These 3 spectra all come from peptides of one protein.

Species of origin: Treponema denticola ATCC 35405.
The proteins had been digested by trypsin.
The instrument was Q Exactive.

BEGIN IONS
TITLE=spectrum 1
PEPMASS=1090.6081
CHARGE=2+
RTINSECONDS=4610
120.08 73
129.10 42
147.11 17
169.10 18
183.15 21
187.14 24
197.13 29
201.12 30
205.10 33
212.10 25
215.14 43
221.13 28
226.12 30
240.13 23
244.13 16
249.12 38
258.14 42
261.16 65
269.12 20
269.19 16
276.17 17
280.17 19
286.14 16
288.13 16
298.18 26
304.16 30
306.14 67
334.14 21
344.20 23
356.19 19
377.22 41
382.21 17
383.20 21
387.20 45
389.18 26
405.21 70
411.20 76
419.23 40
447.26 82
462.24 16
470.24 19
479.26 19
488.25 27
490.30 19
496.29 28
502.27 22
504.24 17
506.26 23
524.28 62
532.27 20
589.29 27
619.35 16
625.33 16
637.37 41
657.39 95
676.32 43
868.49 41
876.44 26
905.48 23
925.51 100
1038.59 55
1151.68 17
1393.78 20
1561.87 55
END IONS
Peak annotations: 147.11 y1+ +K, 261.16 y2+ +N, 447.26 y4+ +SV, 657.39 y6+ +PI, 868.49 y8+ +PN, 925.51 y9+ +G, 1038.59 y10+ +L, 1151.68 y11+ +I, 1393.78 y15+, 1561.87 y17+ +PA, 215.14 b2+ +IT, 419.23 b4+ +FG, 619.35 b6+ +VT, 129.10 y1-H2O+, 244.13 y2-NH3+, 197.13 b2-H2O+, 344.20 b3-H2O+, 187.14 a2+, 226.12 PAG internal, 240.13 GVT-H2O internal, 258.14 GVT internal, 269.12 GPN internal, 280.17 VTP-H2O internal, 288.13 TFG-H2O internal, 298.18 VTP internal, 304.16 FGV internal, 306.14 TFG internal, 382.21 LGPN internal, 405.21 TFGV internal, 411.20 PAGGGA internal, 120.08 imm(F)
Call: ITFGVTPAGGGAILGPNPISVNK
Chance of being right: 99%

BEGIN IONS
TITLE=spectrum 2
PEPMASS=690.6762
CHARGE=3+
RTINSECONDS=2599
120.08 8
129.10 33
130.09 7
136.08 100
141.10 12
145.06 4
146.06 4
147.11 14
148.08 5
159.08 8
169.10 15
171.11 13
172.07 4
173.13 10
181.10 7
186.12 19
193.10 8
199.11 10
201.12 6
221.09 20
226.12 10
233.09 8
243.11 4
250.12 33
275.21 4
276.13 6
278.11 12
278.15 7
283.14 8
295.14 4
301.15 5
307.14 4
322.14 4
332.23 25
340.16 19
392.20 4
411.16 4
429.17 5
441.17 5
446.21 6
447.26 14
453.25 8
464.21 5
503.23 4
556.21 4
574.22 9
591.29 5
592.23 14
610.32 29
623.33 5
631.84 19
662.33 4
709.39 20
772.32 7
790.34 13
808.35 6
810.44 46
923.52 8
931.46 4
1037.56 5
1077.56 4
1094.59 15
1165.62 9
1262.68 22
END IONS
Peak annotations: 147.11 y1+ +K, 275.21 y2+ +K, 332.23 y3+ +G, 447.26 y4+ +D, 610.32 y5+ +Y, 709.39 y6+ +V, 810.44 y7+ +T, 923.52 y8+ +I, 1037.56 y9+ +N, 1094.59 y10+ +G, 1165.62 y11+ +A, 1262.68 y12+ +P, 631.84 y12++, 221.09 b2+ +YG, 322.14 b3+ +T, 808.35 b9+, 129.10 y1-H2O+, 130.09 y1-NH3+, 1077.56 y10-NH3+, 623.33 y12-NH3++, 790.34 b9-H2O+, 193.10 a2+, 141.10 PA-CO internal, 145.06 GS internal, 159.08 GT internal, 169.10 PA internal, 171.11 PT-CO internal, 172.07 GN internal, 173.13 TV-CO internal, 181.10 PT-H2O internal, 186.12 GK internal, 199.11 PT internal, 201.12 TV internal, 226.12 PAG internal, 243.11 AGN internal, 301.15 DGK internal, 340.16 PAGN internal, 453.25 PAGNI internal, 464.21 YDGK internal, 136.08 imm(Y)
Call: YGTGSGSPTPAGNITVYDGKK
Chance of being right: 99%

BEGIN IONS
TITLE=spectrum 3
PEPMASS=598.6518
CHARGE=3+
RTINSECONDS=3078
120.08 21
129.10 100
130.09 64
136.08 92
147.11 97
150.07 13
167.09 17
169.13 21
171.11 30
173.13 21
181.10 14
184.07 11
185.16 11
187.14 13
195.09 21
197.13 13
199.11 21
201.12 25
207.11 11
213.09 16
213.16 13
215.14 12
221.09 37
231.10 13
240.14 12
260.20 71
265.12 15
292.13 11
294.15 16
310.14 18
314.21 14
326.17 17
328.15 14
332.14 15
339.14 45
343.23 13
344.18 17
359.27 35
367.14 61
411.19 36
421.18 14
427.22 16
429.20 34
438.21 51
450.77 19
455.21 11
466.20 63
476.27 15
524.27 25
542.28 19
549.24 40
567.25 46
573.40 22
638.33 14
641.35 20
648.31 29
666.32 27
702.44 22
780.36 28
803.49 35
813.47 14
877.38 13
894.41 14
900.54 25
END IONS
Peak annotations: 147.11 y1+ +K, 260.20 y2+ +I, 359.27 y3+ +V, 573.40 y5+ +TI, 702.44 y6+ +E, 803.49 y7+ +T, 900.54 y8+ +P, 450.77 y8++, 367.14 b4+, 184.07 b4++, 466.20 b5+ +V, 567.25 b6+ +T, 666.32 b7+ +V, 780.36 b8+ +N, 894.41 b9+ +N, 129.10 y1-H2O+, 130.09 y1-NH3+, 549.24 b6-H2O+, 648.31 b7-H2O+, 877.38 b9-NH3+, 339.14 a4+, 438.21 a5+, 638.33 a7+, 167.09 GH-CO internal, 171.11 PT-CO internal, 173.13 VT-CO internal, 181.10 PT-H2O internal, 185.16 IV-CO internal, 187.14 TI-CO internal, 195.09 GH internal, 197.13 TI-H2O internal, 199.11 PT internal, 201.12 VT internal, 213.09 TE-H2O internal, 213.16 IV internal, 215.14 TI internal, 231.10 TE internal, 294.15 GHV internal, 310.14 PTE-H2O internal, 314.21 TIV internal, 326.17 ETI-H2O internal, 328.15 PTE internal, 332.14 TET internal, 344.18 ETI internal, 429.20 PTET internal, 542.28 PTETI internal, 641.35 PTETIV internal
Call: GDGHVTVNNPTETIVIK
Chance of being right: 99%

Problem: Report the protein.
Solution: Conserved domain protein (TDE_0571, Q73Q72).

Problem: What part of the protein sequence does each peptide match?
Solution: ITFGVTPAGGGAILGPNPISVNK (138-160), GDGHVTVNNPTETIVIK (221-237), YGTGSGSPTPAGNITVYDGKK (308-328).

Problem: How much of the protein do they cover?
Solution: 8% coverage, from 61 of 760 residues.